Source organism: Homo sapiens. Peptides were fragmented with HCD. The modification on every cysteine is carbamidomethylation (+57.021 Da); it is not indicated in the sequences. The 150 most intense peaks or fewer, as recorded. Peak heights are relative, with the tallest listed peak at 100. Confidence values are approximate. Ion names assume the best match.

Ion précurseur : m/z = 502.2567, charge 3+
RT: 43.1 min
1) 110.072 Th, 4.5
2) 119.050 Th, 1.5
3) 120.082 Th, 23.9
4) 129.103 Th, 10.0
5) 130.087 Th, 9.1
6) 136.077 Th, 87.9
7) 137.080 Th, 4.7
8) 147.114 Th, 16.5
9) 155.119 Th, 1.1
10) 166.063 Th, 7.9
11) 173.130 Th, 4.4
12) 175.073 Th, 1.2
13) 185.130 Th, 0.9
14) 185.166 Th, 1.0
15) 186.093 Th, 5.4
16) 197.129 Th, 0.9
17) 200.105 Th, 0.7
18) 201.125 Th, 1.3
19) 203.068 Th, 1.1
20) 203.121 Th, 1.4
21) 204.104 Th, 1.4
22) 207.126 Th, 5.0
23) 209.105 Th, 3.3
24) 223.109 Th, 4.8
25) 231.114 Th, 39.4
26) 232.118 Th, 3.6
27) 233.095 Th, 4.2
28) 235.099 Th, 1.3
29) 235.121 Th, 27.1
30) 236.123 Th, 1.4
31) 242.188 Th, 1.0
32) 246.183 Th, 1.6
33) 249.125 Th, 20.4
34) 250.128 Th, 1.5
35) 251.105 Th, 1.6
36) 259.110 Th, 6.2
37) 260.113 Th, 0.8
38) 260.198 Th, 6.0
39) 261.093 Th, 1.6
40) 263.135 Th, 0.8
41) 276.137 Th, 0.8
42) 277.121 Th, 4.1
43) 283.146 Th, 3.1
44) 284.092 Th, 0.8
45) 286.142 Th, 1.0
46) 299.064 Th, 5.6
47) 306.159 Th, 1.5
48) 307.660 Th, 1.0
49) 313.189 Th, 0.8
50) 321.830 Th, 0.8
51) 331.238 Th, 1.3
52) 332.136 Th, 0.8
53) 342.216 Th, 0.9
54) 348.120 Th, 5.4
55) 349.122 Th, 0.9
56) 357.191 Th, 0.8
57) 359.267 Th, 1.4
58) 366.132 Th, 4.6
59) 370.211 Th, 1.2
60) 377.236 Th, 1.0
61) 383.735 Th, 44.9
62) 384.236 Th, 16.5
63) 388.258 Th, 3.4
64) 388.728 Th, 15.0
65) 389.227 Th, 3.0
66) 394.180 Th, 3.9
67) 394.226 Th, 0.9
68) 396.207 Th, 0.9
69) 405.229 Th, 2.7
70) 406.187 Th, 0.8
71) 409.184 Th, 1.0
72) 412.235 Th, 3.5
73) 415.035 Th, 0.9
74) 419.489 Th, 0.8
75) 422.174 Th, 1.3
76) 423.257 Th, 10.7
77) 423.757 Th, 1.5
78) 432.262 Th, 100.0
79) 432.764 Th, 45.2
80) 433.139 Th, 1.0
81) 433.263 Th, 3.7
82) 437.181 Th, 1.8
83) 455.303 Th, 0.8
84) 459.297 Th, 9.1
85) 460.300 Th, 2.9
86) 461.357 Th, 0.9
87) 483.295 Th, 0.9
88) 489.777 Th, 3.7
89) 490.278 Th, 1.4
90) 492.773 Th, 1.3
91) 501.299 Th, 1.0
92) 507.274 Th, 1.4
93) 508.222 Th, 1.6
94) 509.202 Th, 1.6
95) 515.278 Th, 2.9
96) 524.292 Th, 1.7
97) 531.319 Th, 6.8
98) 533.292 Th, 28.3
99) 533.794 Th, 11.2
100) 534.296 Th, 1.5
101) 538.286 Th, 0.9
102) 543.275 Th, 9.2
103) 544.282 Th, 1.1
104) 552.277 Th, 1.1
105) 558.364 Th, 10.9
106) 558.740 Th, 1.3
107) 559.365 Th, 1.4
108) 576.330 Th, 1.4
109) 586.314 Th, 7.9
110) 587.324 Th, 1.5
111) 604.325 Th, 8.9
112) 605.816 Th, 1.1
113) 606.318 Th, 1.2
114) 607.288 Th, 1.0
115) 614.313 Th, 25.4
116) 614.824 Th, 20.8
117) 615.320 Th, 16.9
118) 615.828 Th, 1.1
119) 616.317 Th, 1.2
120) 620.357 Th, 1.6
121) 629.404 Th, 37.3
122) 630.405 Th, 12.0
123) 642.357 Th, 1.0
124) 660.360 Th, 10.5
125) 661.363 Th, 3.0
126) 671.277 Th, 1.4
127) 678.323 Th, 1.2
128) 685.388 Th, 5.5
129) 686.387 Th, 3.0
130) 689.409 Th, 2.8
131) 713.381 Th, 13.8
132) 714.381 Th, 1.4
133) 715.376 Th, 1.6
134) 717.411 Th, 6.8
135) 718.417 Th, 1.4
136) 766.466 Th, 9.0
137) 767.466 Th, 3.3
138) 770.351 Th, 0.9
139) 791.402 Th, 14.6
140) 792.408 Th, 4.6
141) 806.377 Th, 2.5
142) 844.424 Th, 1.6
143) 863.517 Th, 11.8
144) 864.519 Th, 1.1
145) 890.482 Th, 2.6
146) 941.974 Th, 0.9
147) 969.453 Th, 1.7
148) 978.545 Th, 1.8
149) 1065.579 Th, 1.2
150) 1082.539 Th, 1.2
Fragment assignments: 147.114 is y1 +K, 260.198 is y2 +L, 331.238 is y3 +A, 388.258 is y4 +G, 459.297 is y5 +A, 558.364 is y6 +V, 629.404 is y7 +A, 766.466 is y8 +H, 383.735 is y8^2, 863.517 is y9 +P, 432.262 is y9^2, 978.545 is y10 +D, 489.777 is y10^2, 1065.579 is y11 +S, 533.292 is y11^2, 614.824 is y12^2 +Y, 277.121 is b2 +EF, 129.103 is y1-18, 130.087 is y1-17, 242.188 is y2-18, 524.292 is y11-18^2, 605.816 is y12-18^2, 606.318 is y12-17^2, 259.110 is b2-18, 422.174 is b3-18, 509.202 is b4-18, 249.125 is a2, 175.073 is int SD-28, 185.130 is int AL, 200.105 is int AGA, 203.068 is int SD, 207.126 is int PH-28, 209.105 is int HA, 223.109 is int YS-28, 233.095 is int YS-18, 235.121 is int PH, 251.105 is int YS, 306.159 is int PHA, 313.189 is int AGAL, 348.120 is int YSD-18, 366.132 is int YSD, 405.229 is int PHAV, 437.181 is int SDPH, 110.072 is imm(H), 120.082 is imm(F), 136.077 is imm(Y), 137.080 is imm(Y) M+1, 236.123 is int PH M+1, 250.128 is a2 M+1, 260.113 is b2-18 M+1, 349.122 is int YSD-18 M+1, 384.236 is y8^2 M+1, 432.764 is y9^2 M+1, 433.263 is y9^2 M+2, 460.300 is y5 M+1, 490.278 is y10^2 M+1, 533.794 is y11^2 M+1, 534.296 is y11^2 M+2, 559.365 is y6 M+1, 615.320 is y12^2 M+1, 630.405 is y7 M+1, 767.466 is y8 M+1, 864.519 is y9 M+1
Best hit: EFYSDPHAVAGALK (99%)
PTMs: none
Calculated monoisotopic mass: 1503.7358 Da
Precursor error: +8.3 ppm
Intensity explained: 69%
Order not shown by the fragments: E1-F2
Looks chimeric with: RPASMAVMEGDLVK (3+, m/z 501.93): 246.183 is y2, 359.267 is y3, 412.235 is b4, 531.319 is y5, 543.275 is b5, 614.313 is b6, 660.360 is y6, 713.381 is b7, 791.402 is y7, 844.424 is b8